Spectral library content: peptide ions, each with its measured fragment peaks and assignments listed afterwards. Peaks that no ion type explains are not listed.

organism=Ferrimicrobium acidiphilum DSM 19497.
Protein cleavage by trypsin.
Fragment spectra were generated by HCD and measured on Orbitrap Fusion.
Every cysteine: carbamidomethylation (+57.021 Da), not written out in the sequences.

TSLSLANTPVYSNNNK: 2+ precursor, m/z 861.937
189.09;0.04 (b(2)),201.12;0.03 (int. SL),284.16;0.11 (b(3)-H2O),302.17;0.03 (b(3)),371.19;0.12 (b(4)-H2O)
375.20;0.03 (y(3)),389.20;0.10 (b(4)),474.29;0.05 (a(5)),484.28;0.10 (b(5)-H2O),489.24;0.05 (y(4))
502.29;0.04 (b(5)),545.33;0.03 (a(6)),555.31;0.11 (b(6)-H2O),573.32;0.06 (b(6)),576.27;0.19 (y(5))
669.36;0.03 (b(7)-H2O),670.34;0.02 (b(7)-NH3),687.37;0.03 (b(7)),702.35;0.03 (y(13)-H2O++),702.85;0.04 (y(13)-NH3++)
722.31;0.03 (y(6)-NH3),739.34;0.27 (y(6)),758.90;0.02 (y(14)-H2O++),759.39;0.03 (y(14)-NH3++),767.89;0.02 (y(14)++)
770.40;0.07 (b(8)-H2O),771.39;0.06 (b(8)-NH3),788.41;0.12 (b(8)),838.40;0.03 (y(7)),852.93;0.14 (parent-H2O++)
918.43;0.07 (y(8)-NH3),935.46;1.00 (y(8)),966.52;0.03 (b(10)-H2O),967.52;0.03 (b(10)-NH3),1018.49;0.03 (y(9)-H2O)
1036.50;0.30 (y(9)),1132.54;0.09 (y(10)-H2O),1133.53;0.15 (y(10)-NH3),1150.55;0.57 (y(10)),1203.58;0.08 (y(11)-H2O)
1204.56;0.15 (y(11)-NH3),1221.58;0.66 (y(11)),1316.66;0.02 (y(12)-H2O),1317.65;0.04 (y(12)-NH3),1334.67;0.17 (y(12))
1404.68;0.05 (y(13)-NH3),1421.70;0.17 (y(13))
Match confidence: 99%

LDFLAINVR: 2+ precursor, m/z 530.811
120.08;0.28 (imm. F),175.12;0.03 (y(1)),185.13;0.01 (int. LA),201.12;0.10 (a(2)),229.12;0.22 (b(2))
233.17;0.12 (int. FL-CO),235.11;0.02 (int. DF-CO),261.16;0.09 (int. FL),263.10;0.01 (int. DF),274.19;0.02 (y(2))
332.20;0.02 (int. FLA),376.19;0.26 (b(3)),388.23;0.11 (y(3)),416.76;0.03 (y(7)++),447.22;0.04 (int. DFLA)
461.28;0.04 (a(4)),489.27;0.02 (b(4)),501.31;0.30 (y(4)),560.31;0.04 (b(5)),572.35;1.00 (y(5))
685.44;0.45 (y(6)),832.50;0.45 (y(7)),947.53;0.29 (y(8))
Match confidence: 99%